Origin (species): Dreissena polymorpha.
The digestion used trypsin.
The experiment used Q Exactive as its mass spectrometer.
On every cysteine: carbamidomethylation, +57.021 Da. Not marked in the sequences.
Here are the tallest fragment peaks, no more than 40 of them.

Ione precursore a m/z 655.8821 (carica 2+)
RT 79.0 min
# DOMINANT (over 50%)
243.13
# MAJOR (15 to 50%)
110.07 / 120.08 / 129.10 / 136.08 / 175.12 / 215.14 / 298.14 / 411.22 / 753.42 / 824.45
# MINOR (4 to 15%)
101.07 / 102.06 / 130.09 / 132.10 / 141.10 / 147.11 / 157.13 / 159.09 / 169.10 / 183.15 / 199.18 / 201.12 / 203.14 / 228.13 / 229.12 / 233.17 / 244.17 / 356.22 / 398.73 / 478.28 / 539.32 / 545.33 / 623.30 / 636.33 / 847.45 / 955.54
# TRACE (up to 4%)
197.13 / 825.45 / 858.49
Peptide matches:
1. LELPAELKDVAL - very high
PTMs: none; Chemical formula: C60H103N13O19; Calculated monoisotopic mass: 1309.7493 Da; Intensity explained: 45%; Species: Dreissena polymorpha; Residues the ladder does not order: L1-E2, A5-L7, K8-V10
Fragment ions:
* 102.06 = Imm-E
* 132.10 = y1
* 203.14 = y2
* 215.14 = a2
* 243.13 = b2
* 298.14 = PAE internal
* 356.22 = b3
* 411.22 = ELPA internal
* 478.28 = y9(2+)
* 539.32 = PAELK internal
* 545.33 = y5
* 858.49 = y8
* 955.54 = y9